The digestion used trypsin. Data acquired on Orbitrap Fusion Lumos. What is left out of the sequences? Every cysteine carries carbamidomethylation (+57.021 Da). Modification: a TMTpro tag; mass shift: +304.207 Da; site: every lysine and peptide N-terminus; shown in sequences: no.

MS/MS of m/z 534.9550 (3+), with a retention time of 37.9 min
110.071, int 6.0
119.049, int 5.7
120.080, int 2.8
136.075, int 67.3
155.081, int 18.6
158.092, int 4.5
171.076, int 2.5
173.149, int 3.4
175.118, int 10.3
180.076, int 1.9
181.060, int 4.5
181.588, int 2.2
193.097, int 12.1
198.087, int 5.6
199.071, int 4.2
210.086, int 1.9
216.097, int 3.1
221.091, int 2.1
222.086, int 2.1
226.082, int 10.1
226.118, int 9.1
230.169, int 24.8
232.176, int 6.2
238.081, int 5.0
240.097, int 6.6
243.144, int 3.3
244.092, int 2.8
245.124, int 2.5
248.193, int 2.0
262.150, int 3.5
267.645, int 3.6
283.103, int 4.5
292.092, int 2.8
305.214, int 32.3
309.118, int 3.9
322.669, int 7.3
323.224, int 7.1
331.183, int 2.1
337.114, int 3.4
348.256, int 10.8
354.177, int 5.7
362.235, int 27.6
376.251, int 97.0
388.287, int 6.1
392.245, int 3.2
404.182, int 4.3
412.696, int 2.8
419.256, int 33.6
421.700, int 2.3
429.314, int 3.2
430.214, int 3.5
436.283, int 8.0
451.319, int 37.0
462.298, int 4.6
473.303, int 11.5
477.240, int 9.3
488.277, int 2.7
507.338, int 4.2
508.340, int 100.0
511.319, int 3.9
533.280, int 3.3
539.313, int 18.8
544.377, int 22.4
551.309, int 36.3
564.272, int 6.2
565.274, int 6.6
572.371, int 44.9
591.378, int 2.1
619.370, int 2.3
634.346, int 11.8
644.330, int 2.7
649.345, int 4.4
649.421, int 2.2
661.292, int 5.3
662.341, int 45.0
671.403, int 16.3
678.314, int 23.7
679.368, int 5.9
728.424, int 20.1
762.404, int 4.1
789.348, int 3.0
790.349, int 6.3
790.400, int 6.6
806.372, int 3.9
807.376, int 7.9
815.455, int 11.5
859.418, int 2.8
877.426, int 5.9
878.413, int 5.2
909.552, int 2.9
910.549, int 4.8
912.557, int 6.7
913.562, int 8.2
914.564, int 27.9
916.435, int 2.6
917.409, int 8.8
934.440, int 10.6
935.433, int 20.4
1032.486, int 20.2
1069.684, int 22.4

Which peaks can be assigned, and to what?
* 175.118 = y1 +R
* 262.150 = y2 +S
* 477.240 = y4 +SQ
* 564.272 = y5 +S
* 678.314 = y6 +N
* 806.372 = y7 +Q
* 934.440 = y9 +GA
* 376.251 = b1 +A
* 473.303 = b2 +P
* 572.371 = b3 +V
* 158.092 = y1-17
* 245.124 = y2-17
* 661.292 = y6-17
* 789.348 = y7-17
* 917.409 = y9-17
* 348.256 = a1
* 544.377 = a3
* 226.118 = int PGA
* 354.177 = int PGAQ
* 305.214 = tag ion

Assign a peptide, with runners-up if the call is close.
APVPGAQNSSQSR (near certain, 99%)